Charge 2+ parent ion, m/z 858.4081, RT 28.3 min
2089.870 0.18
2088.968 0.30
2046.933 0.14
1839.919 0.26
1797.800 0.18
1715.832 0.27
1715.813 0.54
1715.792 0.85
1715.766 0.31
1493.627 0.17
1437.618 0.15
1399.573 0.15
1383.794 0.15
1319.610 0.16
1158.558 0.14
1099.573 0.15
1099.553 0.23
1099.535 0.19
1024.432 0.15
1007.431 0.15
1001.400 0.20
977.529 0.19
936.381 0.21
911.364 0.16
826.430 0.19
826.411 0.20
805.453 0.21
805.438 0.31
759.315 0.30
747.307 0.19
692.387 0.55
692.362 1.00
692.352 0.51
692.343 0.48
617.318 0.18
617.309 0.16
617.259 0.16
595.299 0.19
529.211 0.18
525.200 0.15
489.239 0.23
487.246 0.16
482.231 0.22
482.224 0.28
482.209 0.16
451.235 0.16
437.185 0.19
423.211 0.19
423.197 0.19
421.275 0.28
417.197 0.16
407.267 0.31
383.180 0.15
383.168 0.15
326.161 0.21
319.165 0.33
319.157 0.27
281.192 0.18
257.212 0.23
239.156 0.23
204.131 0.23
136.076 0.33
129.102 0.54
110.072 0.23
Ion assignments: imm Y = 136.076; y_2 = 204.131; y_3 = 319.165; b_5-NH3 = 437.185; y_4 = 482.224; y_5 = 595.299; b_6 = 617.259; y_6 = 692.362; b_7-NH3 = 747.307; y_7 = 805.438; b_8 = 911.364; b_9-NH3 = 1007.431; b_9 = 1024.432; y_9 = 1099.553; y_11 = 1319.610; precursor = 1715.792
Top candidate: APNNGYFM[Oxidation]IPLYDKG, very strong, 99%
PTMs: oxidation on M8 | Formula: C79H114N18O23S | Monoisotopic mass: 1714.8025 Da | Precursor mass error: -0.5 ppm | Explained intensity: 30% | Observed mass: 1714.802 Da

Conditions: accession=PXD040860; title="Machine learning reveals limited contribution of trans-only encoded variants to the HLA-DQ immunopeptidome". Organism of origin: Homo sapiens. The sample: run type: fraction series; strain: IHW09084; material: HLA-homozygous B lymphoblastoid cells; medium: RPMI with 15% fetal bovine serum and sodium pyruvate; extract: HLA-DQ-bound peptides (SPVL3 antibody affinity eluate); fraction: RP-HPLC fraction 24. Was there a digestion step? No, the peptides were measured without protease treatment. Recorded on TripleTOF 5600.